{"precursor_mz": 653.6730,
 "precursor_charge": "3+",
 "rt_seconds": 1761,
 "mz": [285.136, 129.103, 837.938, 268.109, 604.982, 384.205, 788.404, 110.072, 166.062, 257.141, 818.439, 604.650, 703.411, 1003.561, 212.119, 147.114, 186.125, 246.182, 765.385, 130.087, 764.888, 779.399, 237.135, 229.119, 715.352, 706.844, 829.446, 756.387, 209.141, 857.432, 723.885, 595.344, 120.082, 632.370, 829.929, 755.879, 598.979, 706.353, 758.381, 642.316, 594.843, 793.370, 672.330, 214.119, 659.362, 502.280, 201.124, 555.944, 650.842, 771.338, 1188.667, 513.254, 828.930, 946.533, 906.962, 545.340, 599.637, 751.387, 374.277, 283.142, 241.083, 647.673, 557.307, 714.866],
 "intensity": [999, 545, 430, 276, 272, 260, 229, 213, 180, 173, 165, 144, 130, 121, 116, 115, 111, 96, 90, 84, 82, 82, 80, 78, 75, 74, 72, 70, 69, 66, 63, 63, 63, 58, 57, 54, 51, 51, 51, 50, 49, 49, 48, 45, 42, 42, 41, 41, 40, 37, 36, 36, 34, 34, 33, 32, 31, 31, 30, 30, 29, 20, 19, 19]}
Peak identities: b2 = 285.136; y1-H2O = 129.103; y16++ = 837.938; y17+++ iso1 = 604.982; b3 = 384.205; y15++ = 788.404; H immonium = 110.072; a2 = 257.141; y8 = 818.439; y17+++ = 604.650; y7 = 703.411; y10 = 1003.561; y1 = 147.114; internal GK = 186.125; y2 = 246.182; y1-NH3 = 130.087; y15-H2O++ = 779.399; internal HV = 237.135; internal VE = 229.119; internal HV-CO = 209.141; y14++ = 723.885; y12++ iso1 = 595.344; F immonium = 120.082; y6 = 632.370; y12++ = 594.843; b15++ = 793.370; y13++ = 659.362; y10++ = 502.280; internal VE-CO = 201.124; y13-NH3++ = 650.842; b6 = 771.338; y12 = 1188.667; b4 = 513.254; y16-H2O++ = 828.930; y9 = 946.533; b17++ = 906.962; y5 = 545.340; y3 = 374.277; p-H2O+++ = 647.673
Possible sequences:
#1 FHVEEEGKGKDASGNKVK 0.99
Modified residues: none | Chemical formula: C84H135N25O29 | Monoisotopic mass: 1957.9858 Da | Bond coverage: 15 of 17 | From protein: Phosphoglycerate kinase 1 (PGK1, P00558) | Position in protein: 124-141 | Precursor neutral mass: 1957.997 Da

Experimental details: Species sampled: Homo sapiens. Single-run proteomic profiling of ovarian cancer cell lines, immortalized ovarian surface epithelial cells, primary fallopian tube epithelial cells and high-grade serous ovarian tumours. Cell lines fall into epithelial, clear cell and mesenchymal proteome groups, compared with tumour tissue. The sample: material: cell line; strain: IOSE397. Digestion was done with trypsin. The data were collected using HCD fragmentation.